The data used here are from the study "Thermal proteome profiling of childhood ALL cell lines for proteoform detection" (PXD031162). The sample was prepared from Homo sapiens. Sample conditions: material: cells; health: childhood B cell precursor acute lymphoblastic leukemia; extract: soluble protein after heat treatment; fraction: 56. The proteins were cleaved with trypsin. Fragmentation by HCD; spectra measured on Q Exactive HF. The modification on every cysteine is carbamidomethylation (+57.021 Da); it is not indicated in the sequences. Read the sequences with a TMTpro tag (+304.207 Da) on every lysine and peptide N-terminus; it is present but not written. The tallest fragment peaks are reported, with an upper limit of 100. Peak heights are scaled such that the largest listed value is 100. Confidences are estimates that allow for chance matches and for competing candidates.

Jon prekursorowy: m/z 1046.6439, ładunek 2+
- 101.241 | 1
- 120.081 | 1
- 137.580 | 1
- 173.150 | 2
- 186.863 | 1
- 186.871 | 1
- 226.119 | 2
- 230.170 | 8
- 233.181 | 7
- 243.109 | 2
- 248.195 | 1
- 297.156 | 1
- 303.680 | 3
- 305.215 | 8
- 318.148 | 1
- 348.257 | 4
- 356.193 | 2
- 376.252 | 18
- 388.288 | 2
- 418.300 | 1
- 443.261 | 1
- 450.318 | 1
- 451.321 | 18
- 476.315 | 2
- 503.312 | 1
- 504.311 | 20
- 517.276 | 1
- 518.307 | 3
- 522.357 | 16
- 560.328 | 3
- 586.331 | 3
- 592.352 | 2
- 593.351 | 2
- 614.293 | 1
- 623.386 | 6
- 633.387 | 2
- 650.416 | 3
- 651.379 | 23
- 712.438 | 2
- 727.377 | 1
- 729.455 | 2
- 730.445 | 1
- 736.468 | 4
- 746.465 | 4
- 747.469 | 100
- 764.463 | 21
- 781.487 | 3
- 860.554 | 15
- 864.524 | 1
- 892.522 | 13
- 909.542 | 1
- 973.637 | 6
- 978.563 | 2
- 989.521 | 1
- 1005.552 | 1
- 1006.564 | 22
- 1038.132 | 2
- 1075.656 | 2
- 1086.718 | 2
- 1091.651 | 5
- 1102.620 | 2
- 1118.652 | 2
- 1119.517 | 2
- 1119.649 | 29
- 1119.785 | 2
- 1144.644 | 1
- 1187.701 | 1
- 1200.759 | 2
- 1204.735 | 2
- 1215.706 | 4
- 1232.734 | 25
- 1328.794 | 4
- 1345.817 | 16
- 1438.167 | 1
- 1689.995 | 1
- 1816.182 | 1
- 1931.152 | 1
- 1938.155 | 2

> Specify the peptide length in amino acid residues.
Number of residues: 13.

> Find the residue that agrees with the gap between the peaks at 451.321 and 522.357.
Gap of 71.036 observed, consistent with residue mass 71.037 for alanine (A).

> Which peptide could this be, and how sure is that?
AQFLQNLLLPQAK 0.99

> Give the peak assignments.
immonium F 120.08, internal PQ 226.12, internal QN 243.11, internal PQA 297.16, whole tag 305.22, a1 348.26, internal LQN 356.19, b1 376.25, y1 451.32, a2 476.32, b2 504.31, internal QFLQ 517.28, y2 522.36, a3 623.39, y3-NH3 633.39, y3 650.42, b3 651.38, y4-H2O 729.46, y4-NH3 730.45, a4 736.47, y4 747.47, b4 764.46, y5 860.55, a5 864.52, b5 892.52, y6 973.64, a6 978.56, b6 1006.56, p-NH3 2+ 1038.13, y7 1086.72, a7 1091.65, b7-NH3 1102.62, b7 1119.65, y8 1200.76, a8 1204.74, b8-NH3 1215.71, b8 1232.73, b9-NH3 1328.79, b9 1345.82

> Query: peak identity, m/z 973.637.
That's y6 at m/z 973.637, in other words the last 6 residues (LLPQAK), charge 1+.